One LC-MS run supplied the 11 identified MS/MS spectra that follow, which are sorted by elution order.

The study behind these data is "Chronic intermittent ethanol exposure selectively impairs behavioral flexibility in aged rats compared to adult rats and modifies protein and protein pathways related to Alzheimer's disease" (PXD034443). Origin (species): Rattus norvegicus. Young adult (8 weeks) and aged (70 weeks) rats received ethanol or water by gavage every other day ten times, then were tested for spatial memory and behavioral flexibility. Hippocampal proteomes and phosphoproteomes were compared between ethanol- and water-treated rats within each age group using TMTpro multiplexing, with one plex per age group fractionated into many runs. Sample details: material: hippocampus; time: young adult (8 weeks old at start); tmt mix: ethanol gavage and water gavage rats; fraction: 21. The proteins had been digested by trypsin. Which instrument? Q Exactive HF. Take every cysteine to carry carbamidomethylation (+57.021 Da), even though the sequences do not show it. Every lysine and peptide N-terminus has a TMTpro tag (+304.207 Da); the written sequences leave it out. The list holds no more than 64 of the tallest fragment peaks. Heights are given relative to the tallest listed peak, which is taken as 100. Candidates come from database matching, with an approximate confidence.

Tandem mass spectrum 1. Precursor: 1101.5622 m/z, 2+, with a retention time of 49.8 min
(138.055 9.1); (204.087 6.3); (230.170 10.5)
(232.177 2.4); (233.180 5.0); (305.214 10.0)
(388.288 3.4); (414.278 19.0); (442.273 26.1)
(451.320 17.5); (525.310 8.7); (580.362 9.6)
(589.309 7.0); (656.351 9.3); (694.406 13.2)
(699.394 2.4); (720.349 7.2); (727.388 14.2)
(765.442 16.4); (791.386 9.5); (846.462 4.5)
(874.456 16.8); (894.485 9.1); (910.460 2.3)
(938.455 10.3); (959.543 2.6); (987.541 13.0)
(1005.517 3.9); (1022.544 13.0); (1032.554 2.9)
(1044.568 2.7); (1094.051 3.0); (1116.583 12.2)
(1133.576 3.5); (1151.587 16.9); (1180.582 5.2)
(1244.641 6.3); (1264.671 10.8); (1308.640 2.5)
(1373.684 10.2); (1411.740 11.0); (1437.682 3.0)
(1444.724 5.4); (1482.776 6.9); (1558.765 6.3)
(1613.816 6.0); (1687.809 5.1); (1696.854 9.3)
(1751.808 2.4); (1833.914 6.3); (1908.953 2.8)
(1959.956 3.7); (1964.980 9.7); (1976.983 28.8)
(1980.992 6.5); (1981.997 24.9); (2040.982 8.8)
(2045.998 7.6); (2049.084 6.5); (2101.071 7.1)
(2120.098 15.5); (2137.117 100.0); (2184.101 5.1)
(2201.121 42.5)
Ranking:
- HM[Oxidation]MAFIEQEANEK 0.99
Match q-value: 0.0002
Fragment matches: cleaved tag (305.214), a1 (414.278), b1 (442.273), y1 (451.320), b2-CH4SO (525.310), y2 (580.362), b2 (589.309), b3-CH4SO (656.351), y3 (694.406), b3 (720.349), b4-CH4SO (727.388), y4 (765.442), b4 (791.386), b5-CH4SO (874.456), y5 (894.485), a5 (910.460), b5 (938.455), b6-CH4SO (987.541), y6-NH3 (1005.517), y6 (1022.544), b7-CH4SO (1116.583), y7-H2O (1133.576), y7 (1151.587), b7 (1180.582), b8-CH4SO (1244.641), y8 (1264.671), b8 (1308.640), b9-CH4SO (1373.684), y9 (1411.740), b9 (1437.682), b10-CH4SO (1444.724), y10 (1482.776), b11-CH4SO (1558.765), y11 (1613.816), b12-CH4SO (1687.809), y12-CH4SO (1696.854), b12 (1751.808)

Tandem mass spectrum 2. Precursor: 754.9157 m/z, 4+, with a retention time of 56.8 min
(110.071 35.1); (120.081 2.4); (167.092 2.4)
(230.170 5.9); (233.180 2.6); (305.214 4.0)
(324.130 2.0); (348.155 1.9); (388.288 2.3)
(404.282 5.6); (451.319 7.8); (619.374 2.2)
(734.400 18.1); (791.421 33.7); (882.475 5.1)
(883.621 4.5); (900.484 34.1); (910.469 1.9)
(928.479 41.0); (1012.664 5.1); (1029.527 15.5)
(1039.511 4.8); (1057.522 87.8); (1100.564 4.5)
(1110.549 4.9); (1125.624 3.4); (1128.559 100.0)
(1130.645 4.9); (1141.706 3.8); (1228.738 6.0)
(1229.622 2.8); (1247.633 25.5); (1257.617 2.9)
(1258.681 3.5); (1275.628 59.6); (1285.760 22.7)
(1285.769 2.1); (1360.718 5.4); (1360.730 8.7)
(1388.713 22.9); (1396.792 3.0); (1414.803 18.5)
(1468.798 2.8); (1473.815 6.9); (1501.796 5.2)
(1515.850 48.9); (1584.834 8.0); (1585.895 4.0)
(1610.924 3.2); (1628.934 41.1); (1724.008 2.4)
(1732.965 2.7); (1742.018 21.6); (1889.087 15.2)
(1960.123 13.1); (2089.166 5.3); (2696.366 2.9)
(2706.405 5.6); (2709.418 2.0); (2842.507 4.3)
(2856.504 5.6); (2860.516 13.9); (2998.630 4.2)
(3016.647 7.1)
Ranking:
- VGGTDGHEAFLLTEGSEEKK 0.99
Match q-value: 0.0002
Fragment matches: Imm-H (110.071), Imm-F (120.081), cleaved tag (305.214), int. GHE (324.130), int. EAF (348.155), b1 (404.282), y1 (451.319), b4 (619.374), b5 (734.400), b6 (791.421), y2 (883.621), a7 (900.484), b7-H2O (910.469), b7 (928.479), y3 (1012.664), a8 (1029.527), b8-H2O (1039.511), b8 (1057.522), a9 (1100.564), b9-H2O (1110.549), b9 (1128.559), y4 (1141.706), y5 (1228.738), a10 (1247.633), b10-H2O (1257.617), b10 (1275.628), y6 (1285.760), a11 (1360.718), b11 (1388.713), y7-H2O (1396.792), y7 (1414.803), b12 (1501.796), y8 (1515.850), b13-H2O (1584.834), y9-H2O (1610.924), y9 (1628.934), y10-H2O (1724.008), y10 (1742.018), y11 (1889.087), y12 (1960.123), y13 (2089.166), precursor (3016.647)

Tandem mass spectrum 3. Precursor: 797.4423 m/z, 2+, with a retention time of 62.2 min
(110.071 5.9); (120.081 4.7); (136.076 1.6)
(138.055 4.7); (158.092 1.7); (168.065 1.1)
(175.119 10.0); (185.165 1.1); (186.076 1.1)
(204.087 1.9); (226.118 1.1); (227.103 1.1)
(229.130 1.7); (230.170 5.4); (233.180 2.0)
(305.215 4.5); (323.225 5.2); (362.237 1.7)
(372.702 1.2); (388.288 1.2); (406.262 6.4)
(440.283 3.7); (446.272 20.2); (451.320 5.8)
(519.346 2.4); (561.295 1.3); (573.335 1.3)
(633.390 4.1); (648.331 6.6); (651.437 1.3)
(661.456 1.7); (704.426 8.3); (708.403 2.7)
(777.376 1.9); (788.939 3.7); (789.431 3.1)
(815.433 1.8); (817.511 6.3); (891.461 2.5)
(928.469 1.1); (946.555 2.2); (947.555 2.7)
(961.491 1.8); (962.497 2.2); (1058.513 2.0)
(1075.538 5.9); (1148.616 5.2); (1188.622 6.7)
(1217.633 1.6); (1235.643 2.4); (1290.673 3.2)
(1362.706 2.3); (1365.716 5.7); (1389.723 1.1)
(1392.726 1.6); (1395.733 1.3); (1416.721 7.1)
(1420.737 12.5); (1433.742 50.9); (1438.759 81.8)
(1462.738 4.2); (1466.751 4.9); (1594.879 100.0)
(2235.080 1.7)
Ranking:
- TLNALESDSLAR 0.99
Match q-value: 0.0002
Fragment matches: y1-NH3 (158.092), y1 (175.119), y2-NH3 (229.130), cleaved tag (305.215), b1 (406.262), y4 (446.272), b2 (519.346), y5 (561.295), b3 (633.390), y6 (648.331), b4 (704.426), y7 (777.376), b5 (817.511), b6 (946.555), y9 (961.491), y10-NH3 (1058.513), y10 (1075.538), b8 (1148.616), y11 (1188.622), b9-H2O (1217.633), b9 (1235.643)

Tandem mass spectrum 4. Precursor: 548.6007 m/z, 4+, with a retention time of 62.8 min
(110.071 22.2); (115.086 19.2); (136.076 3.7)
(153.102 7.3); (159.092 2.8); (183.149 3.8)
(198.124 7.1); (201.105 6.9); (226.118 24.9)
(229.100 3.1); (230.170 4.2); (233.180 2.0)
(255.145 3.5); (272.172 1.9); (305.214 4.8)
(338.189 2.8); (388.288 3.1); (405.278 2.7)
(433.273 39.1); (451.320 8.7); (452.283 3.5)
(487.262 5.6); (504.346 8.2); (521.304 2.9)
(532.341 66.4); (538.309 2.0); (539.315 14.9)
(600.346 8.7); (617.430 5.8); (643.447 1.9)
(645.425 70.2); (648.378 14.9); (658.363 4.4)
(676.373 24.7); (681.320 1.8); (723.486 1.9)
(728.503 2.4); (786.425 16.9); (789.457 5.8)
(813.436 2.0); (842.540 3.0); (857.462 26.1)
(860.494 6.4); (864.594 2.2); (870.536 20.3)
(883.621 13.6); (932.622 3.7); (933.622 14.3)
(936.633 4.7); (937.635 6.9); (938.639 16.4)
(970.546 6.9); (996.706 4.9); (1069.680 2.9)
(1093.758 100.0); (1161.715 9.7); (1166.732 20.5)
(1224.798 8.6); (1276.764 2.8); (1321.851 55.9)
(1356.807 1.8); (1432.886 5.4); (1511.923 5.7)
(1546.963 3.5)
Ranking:
- QVLPQPMPIKK 0.99
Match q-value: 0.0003
Fragment matches: int. PQ-CO (198.124), int. PM-CO (201.105), int. PQ (226.118), int. PM (229.100), cleaved tag (305.214), a1 (405.278), b1 (433.273), y1 (451.320), a2 (504.346), b2 (532.341), a3 (617.430), int. PIK (643.447), b3 (645.425), a5 (842.540), b5 (870.536), y2 (883.621), y3 (996.706), y4 (1093.758), y5 (1224.798), y6 (1321.851), y7-NH3 (1432.886), y8 (1546.963)

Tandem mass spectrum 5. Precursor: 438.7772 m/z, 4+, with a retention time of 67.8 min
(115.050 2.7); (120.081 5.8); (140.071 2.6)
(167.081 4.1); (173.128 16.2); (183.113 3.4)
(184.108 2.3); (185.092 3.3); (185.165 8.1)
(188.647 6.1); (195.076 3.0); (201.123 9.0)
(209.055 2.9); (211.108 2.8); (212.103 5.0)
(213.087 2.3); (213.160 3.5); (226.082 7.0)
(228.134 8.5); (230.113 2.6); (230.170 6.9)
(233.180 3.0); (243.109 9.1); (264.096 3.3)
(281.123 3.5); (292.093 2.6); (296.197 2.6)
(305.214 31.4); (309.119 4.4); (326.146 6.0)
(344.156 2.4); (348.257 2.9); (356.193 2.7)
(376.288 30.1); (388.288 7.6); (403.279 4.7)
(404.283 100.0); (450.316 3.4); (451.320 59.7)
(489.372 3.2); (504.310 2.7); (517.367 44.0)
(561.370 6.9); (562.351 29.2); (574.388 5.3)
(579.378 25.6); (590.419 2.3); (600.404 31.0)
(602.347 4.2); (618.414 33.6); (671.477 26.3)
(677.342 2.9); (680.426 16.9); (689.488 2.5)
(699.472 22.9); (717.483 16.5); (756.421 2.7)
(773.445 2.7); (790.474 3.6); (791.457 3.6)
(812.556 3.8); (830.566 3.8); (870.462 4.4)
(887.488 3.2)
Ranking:
- VLTVINQTQK 0.99
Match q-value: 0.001
Fragment matches: int. TV-CO (173.128), int. TV-H2O (183.113), int. VI-CO (185.165), int. TV (201.123), int. QT-H2O (212.103), int. VI (213.160), int. IN (228.134), int. QT (230.113), int. NQ (243.109), cleaved tag (305.214), int. NQT-H2O (326.146), int. NQT (344.156), int. INQ (356.193), a1 (376.288), b1 (404.283), y1 (451.320), a2 (489.372), b2 (517.367), y2-H2O (561.370), y2-NH3 (562.351), y2 (579.378), a3 (590.419), b3-H2O (600.404), b3 (618.414), y3 (680.426), a4 (689.488), b4-H2O (699.472), b4 (717.483), y4-H2O (790.474), y4-NH3 (791.457), b5-H2O (812.556), b5 (830.566)

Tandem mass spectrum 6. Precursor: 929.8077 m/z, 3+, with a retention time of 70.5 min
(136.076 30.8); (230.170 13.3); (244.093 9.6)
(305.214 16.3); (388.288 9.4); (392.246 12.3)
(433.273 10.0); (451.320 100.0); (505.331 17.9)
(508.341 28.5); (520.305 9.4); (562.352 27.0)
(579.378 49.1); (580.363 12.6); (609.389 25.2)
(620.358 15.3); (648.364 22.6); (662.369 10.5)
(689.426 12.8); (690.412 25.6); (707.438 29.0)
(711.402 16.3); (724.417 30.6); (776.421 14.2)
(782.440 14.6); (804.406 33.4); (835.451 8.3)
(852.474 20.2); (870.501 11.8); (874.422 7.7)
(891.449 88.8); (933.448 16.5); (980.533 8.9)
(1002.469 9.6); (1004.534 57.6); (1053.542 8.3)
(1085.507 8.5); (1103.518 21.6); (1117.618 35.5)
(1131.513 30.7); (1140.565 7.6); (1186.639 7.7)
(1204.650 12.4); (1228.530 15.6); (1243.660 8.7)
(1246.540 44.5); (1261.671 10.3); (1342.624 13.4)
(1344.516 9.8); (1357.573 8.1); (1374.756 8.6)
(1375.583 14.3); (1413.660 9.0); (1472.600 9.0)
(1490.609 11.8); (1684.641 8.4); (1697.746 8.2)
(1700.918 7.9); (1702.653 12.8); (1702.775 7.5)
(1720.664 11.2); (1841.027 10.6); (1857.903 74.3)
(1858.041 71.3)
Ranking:
- GASQQDLLSGLADSCQQDTGK 0.99
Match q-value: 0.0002
Fragment matches: int. QD (244.093), cleaved tag (305.214), b2 (433.273), y1 (451.320), y2 (508.341), b3 (520.305), y3 (609.389), b4 (648.364), y4 (724.417), b5 (776.421), y5-NH3 (835.451), y5 (852.474), b6-NH3 (874.422), b6 (891.449), y6 (980.533), b7 (1004.534), b8 (1117.618), y7 (1140.565), b9-H2O (1186.639), b9 (1204.650), b10-H2O (1243.660), b10 (1261.671), y9 (1342.624), b11 (1374.756), y10 (1413.660)

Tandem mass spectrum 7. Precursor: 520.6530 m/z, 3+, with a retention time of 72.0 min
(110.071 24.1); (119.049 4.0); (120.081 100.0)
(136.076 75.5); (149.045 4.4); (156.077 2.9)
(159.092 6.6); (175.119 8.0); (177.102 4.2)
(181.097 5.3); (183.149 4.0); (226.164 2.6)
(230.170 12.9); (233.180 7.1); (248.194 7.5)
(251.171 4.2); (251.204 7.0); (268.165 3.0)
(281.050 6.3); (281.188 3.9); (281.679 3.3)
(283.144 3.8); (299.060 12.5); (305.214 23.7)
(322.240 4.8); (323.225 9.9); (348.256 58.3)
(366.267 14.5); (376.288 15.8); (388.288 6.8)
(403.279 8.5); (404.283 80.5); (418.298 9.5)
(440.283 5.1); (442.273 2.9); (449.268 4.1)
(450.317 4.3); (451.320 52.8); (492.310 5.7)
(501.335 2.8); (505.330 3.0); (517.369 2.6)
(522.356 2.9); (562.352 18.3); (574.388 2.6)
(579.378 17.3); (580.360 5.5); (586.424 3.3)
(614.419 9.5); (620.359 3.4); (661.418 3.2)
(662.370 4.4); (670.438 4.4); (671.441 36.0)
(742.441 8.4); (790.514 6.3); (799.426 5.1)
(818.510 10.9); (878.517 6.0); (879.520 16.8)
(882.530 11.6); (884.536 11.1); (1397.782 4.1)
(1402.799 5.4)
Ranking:
- VPIGFYQK 0.99
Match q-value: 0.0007
Fragment matches: Imm-F (120.081), Imm-Y (136.076), y1^2+ (226.164), int. PIG (268.165), y2-NH3^2+ (281.679), cleaved tag (305.214), a1 (376.288), b1 (404.283), y1 (451.320), b2 (501.335), y2-NH3 (562.352), y2 (579.378), a3 (586.424), b3 (614.419), b4 (671.441), y3 (742.441), a5 (790.514), b5 (818.510)

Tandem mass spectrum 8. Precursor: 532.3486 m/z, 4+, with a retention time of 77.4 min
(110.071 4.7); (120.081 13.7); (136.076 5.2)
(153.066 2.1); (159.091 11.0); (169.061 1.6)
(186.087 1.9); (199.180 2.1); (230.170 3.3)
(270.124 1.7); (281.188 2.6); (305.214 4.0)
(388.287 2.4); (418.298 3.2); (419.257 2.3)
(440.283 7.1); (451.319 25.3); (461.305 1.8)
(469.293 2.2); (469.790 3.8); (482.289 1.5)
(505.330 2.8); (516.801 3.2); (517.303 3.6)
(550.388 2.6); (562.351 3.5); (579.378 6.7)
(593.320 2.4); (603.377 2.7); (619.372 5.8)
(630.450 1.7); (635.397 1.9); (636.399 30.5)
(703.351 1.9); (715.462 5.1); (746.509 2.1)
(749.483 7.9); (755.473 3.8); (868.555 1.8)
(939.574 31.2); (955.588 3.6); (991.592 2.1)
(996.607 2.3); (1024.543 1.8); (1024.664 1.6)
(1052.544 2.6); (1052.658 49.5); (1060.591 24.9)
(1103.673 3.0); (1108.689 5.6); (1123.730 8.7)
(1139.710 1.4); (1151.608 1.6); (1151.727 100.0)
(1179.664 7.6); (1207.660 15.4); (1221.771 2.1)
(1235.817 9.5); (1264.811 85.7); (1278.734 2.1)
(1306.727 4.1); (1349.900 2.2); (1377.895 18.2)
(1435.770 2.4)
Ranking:
- KSDIVLLLGQK 0.99
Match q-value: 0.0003
Fragment matches: int. GQ (186.087), cleaved tag (305.214), y1 (451.319), y2-NH3 (562.351), y2 (579.378), y3-NH3 (619.372), y3 (636.399), y4 (749.483), b3 (939.574), a4 (1024.664), b4 (1052.658), a5 (1123.730), b5 (1151.727), b6 (1264.811), a7 (1349.900), b7 (1377.895)

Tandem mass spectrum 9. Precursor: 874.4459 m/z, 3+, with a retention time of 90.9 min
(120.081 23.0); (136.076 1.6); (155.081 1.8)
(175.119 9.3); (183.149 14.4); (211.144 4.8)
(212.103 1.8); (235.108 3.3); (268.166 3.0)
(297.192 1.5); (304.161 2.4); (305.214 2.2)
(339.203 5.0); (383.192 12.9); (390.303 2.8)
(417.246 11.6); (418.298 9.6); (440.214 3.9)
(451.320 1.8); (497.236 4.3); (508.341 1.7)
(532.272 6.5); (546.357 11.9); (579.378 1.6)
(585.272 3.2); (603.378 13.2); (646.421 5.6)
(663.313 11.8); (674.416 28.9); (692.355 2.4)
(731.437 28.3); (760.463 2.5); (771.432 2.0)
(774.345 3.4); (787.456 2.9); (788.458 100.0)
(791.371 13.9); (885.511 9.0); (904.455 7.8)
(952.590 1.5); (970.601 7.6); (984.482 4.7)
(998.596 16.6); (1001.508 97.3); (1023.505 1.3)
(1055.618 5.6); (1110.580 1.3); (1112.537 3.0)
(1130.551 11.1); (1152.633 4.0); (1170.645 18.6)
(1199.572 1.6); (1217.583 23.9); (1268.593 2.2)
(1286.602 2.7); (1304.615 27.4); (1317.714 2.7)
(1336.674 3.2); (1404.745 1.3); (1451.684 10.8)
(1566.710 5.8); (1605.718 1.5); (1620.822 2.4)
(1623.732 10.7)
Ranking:
- LQGAGGPLGDFSSEPLQMDLER 0.99
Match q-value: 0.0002
Fragment matches: Imm-F (120.081), int. GP (155.081), y1 (175.119), int. PL-CO (183.149), int. PL (211.144), int. GGP (212.103), int. FS (235.108), int. GPL (268.166), y2 (304.161), cleaved tag (305.214), int. PLQ (339.203), int. PLGD (383.192), a1 (390.303), y3 (417.246), b1 (418.298), y4 (532.272), b2 (546.357), int. PLQMD (585.272), b3 (603.378), a4 (646.421), y5 (663.313), b4 (674.416), b5 (731.437), a6 (760.463), b6-NH3 (771.432), y6-NH3 (774.345), b6 (788.458), y6 (791.371), b7 (885.511), y7 (904.455), a8 (970.601), y8-NH3 (984.482), b8 (998.596), y8 (1001.508), b9 (1055.618), y9-H2O (1112.537), y9 (1130.551), b10-H2O (1152.633), b10 (1170.645), y10-H2O (1199.572), y10 (1217.583), y11-H2O (1286.602), y11 (1304.615), b11 (1317.714), b12 (1404.745), y12 (1451.684), y13 (1566.710), y14-H2O (1605.718), b14 (1620.822), y14 (1623.732)

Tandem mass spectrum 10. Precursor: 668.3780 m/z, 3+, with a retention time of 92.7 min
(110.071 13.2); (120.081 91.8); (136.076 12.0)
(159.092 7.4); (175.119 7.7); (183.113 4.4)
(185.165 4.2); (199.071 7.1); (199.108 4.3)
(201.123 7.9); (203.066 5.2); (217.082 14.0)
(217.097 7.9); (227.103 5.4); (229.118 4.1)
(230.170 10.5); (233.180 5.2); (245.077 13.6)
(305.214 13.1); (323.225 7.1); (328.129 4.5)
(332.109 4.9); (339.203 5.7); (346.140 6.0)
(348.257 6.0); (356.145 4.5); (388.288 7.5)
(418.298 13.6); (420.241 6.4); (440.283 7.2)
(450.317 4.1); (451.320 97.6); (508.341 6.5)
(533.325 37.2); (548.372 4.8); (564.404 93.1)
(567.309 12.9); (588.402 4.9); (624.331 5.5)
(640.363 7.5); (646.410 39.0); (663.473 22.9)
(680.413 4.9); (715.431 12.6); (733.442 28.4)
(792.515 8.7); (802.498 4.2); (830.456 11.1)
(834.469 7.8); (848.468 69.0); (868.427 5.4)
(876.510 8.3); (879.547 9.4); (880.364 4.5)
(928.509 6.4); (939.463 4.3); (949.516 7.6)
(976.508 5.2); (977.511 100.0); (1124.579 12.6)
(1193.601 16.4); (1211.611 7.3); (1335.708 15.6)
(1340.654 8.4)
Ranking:
- LDISDEFSEVIK 0.99
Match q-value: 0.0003
Fragment matches: Imm-F (120.081), int. IS-H2O (183.113), int. SE-H2O (199.071), int. IS (201.123), int. SD (203.066), int. SE (217.082), int. DI (229.118), int. DE (245.077), cleaved tag (305.214), int. SDE (332.109), b1 (418.298), y1 (451.320), b2 (533.325), y2 (564.404), b3 (646.410), y3 (663.473), b4-H2O (715.431), b4 (733.442), y4 (792.515), b5-H2O (830.456), b5 (848.468), y5 (879.547), a6 (949.516), b6 (977.511), b7 (1124.579), b8-H2O (1193.601), b8 (1211.611), b9 (1340.654)

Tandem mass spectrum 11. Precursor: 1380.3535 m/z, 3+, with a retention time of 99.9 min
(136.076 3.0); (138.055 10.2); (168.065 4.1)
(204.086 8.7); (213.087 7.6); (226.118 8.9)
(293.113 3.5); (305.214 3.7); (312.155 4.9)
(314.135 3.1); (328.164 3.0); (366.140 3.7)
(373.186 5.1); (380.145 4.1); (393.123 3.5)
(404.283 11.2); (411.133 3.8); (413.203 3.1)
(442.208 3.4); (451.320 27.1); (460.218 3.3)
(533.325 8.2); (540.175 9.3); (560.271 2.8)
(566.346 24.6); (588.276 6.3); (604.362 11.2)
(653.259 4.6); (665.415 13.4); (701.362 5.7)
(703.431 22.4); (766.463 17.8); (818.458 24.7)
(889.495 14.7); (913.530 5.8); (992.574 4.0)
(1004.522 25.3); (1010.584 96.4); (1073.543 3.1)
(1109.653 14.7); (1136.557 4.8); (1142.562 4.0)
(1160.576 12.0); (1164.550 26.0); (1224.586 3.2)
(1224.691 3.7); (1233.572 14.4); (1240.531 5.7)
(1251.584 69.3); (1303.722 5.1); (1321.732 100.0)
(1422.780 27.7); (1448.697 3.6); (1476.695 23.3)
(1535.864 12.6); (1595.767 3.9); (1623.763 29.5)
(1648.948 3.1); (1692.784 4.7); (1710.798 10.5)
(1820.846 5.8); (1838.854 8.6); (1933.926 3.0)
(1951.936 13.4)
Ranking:
- VEAVDADCSPQFSQICSYEILTPDVPFTVDK 0.99
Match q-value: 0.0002
Fragment matches: Imm-Y (136.076), int. PD (213.087), int. PQ (226.118), int. YE (293.113), cleaved tag (305.214), int. PDV (312.155), int. TPD (314.135), int. PQF (373.186), int. SYE (380.145), int. CSY-H2O (393.123), b1 (404.283), int. CSY (411.133), int. TPDV (413.203), y1 (451.320), int. SPQF (460.218), b2 (533.325), int. CSYE (540.175), int. PFTVD (560.271), y2 (566.346), int. PQFSQ (588.276), b3 (604.362), y3 (665.415), int. PQFSQI (701.362), b4 (703.431), y4 (766.463), b5 (818.458), b6 (889.495), y5 (913.530), y6-H2O (992.574), b7 (1004.522), y6 (1010.584), y7 (1109.653), a8 (1136.557), b8 (1164.550), b9-H2O (1233.572), b9 (1251.584), y9-H2O (1303.722), y9 (1321.732), y10 (1422.780), a11 (1448.697), b11 (1476.695), y11 (1535.864), a12 (1595.767), b12 (1623.763), y12 (1648.948), b13-H2O (1692.784), b13 (1710.798), b14-H2O (1820.846), b14 (1838.854), b15-H2O (1933.926), b15 (1951.936)